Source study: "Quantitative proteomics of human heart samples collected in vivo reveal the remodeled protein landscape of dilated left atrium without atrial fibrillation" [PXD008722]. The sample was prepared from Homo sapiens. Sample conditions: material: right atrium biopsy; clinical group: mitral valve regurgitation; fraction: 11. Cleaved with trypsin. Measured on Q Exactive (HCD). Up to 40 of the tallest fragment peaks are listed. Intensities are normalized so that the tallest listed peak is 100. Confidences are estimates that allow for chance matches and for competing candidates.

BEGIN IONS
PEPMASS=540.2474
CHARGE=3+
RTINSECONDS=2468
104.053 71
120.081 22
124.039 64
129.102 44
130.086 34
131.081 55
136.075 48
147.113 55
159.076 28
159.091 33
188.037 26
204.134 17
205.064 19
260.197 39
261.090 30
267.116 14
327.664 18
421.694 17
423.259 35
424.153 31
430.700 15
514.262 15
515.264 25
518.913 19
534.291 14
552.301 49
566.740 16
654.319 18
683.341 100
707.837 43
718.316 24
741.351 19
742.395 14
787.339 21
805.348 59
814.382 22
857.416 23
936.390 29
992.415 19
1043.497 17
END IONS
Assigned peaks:
147.113 y1 +K
260.197 y2 +L
423.259 y3 +Y
552.301 y4 +E
683.341 y5 +M
814.382 y6 +M
707.837 y11^2
205.064 b2 +GM[Oxidation]
718.316 b6
805.348 b7 +S
936.390 b8 +M
129.102 y1-H2O
130.086 y1-NH3
534.291 y4-H2O
654.319 b6-CH4SO
741.351 b7-CH4SO
787.339 b7-H2O
518.913 prec-CH4SO^3
261.090 int. ME
424.153 int. MEY
514.262 int. LRED
104.053 imm(M)
136.075 imm(Y)
Proposed peptides: {"GM[Oxidation]LREDSMMEYLK": "99%"}
Mods: oxidation on M2
Matched intensity: 66%
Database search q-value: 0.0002
Protein match: Radixin (RDX, P35241)
Species: Homo sapiens
Precursor neutral mass: 1617.720 Da
Order not shown by the fragments: G1-M2, L3-D6